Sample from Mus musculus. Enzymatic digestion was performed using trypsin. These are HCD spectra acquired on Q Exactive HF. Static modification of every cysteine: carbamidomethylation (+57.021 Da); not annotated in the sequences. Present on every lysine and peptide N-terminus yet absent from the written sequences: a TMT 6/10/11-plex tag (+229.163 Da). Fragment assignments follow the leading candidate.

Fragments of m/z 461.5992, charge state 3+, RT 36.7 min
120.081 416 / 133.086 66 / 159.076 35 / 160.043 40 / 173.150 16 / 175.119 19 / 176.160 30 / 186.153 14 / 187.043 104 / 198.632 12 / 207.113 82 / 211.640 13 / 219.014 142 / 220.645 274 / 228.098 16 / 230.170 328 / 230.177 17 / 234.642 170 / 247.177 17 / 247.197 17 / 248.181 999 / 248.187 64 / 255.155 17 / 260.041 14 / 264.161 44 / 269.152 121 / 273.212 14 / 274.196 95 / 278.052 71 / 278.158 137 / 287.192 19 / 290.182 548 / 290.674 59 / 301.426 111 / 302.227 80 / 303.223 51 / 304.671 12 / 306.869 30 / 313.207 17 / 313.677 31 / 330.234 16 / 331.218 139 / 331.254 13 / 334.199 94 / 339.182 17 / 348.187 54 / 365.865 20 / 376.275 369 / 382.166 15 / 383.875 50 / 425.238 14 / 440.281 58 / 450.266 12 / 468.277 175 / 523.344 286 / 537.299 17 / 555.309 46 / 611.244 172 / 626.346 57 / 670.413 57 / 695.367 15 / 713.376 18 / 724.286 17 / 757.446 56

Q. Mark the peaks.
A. [(376.275, "y1"), (523.344, "y2"), (670.413, "y3"), (757.446, "y4"), (331.218, "b1"), (468.277, "b2"), (234.642, "b2++"), (555.309, "b3"), (278.158, "b3++"), (626.346, "b4"), (313.677, "b4++"), (713.376, "b5"), (450.266, "b2-H2O"), (537.299, "b3-H2O"), (269.152, "b3-H2O++"), (304.671, "b4-H2O++"), (695.367, "b5-H2O"), (348.187, "b5-H2O++"), (303.223, "a1"), (440.281, "a2"), (120.081, "Imm-F"), (230.170, "whole tag")]

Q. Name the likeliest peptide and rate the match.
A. THSASFFK (almost certain)